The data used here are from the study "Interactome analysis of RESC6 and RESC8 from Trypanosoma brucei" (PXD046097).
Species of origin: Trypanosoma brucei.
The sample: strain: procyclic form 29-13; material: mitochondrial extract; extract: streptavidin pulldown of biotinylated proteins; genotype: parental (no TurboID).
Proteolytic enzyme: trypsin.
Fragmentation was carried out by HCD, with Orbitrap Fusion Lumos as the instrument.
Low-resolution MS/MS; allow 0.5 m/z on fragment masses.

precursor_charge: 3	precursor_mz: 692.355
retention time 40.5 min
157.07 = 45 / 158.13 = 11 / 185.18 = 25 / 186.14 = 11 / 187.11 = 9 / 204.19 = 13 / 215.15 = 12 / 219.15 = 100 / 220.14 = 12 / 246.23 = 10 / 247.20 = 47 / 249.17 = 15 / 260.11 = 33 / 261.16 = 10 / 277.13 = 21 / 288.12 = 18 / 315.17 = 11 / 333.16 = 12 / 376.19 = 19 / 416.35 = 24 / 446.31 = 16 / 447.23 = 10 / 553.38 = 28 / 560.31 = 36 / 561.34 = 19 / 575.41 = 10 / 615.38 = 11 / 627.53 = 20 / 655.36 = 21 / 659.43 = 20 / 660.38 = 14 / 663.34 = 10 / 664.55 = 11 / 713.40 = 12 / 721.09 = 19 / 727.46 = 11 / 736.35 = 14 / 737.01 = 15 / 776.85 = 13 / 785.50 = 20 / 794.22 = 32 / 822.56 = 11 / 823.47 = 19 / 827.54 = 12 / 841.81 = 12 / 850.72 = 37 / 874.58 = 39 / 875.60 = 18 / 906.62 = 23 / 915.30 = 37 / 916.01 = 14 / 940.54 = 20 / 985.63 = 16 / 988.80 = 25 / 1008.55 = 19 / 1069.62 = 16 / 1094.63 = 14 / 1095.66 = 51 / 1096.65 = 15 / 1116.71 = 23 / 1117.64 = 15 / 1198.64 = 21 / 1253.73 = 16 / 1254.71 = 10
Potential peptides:
1. VFEIDFAHNQPSHHGVIK | very high
Calculated monoisotopic mass: 2074.0385 Da
Matched intensity: 41%
Backbone bonds with an ion: 11 of 17
Neutral mass: 2074.043 Da
Peak assignments: 219.15 = a2 | 247.20 = b2 | 874.58 = y8 | 850.72 = y15(2+) | 915.30 = y16(2+) | 260.11 = y2 | 794.22 = y14(2+) | 553.38 = y5 | 988.80 = y17(2+) | 416.35 = y4 | 1116.71 = y10 | 627.53 = y11(2+) | 376.19 = b3 | 875.60 = y8 iso1 | 1253.73 = y11 | 1117.64 = y10 iso1 | 736.35 = y13(2+) | 1254.71 = y11 iso1